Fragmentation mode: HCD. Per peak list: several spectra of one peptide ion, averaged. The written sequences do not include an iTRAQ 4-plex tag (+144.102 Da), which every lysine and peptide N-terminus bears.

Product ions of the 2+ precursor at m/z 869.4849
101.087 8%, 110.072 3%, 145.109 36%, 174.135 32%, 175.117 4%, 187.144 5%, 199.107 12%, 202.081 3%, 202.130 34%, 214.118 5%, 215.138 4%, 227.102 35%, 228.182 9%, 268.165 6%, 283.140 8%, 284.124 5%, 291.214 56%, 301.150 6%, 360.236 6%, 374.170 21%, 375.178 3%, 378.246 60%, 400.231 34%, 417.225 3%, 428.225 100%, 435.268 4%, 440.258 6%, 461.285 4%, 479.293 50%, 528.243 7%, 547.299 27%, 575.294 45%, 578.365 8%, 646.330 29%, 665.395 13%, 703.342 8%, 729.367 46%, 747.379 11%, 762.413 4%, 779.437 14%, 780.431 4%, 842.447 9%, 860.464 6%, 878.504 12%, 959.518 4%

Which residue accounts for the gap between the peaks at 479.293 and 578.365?
gap=99.072; residue=valine (V); residue mass=99.068

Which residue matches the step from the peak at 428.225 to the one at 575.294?
Gap: 147.069 | Match: phenylalanine (F) | Residue mass: 147.068

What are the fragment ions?
y1 291.214
y2 378.246
y3 479.293
y4 578.365
y5 665.395
y6 779.437
y7 878.504
b1 202.130
b3 428.225
b4 575.294
b5 646.330
b6 747.379
b7 860.464
y2-H2O 360.236
y3-H2O 461.285
y6-NH3 762.413
b6-H2O 729.367
b7-H2O 842.447
a1 174.135
a3 400.231
a4 547.299
internal-TI-CO 187.144
internal-PE-CO 199.107
internal-NS 202.081
internal-VN 214.118
internal-TI 215.138
internal-PE 227.102
internal-VNS-H2O 283.140
internal-VNS 301.150
internal-PEF 374.170
intact tag 145.109
internal-PEF isotope 375.178
y6 isotope 780.431

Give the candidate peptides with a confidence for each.
1) GPEFATIVNSVTSK, probability 99%

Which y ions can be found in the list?
y1, y2, y3, y4, y5, y6 and y7.

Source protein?
Triosephosphate isomerase, chloroplastic (TIM, Q9SKP6), residues 298 to 311.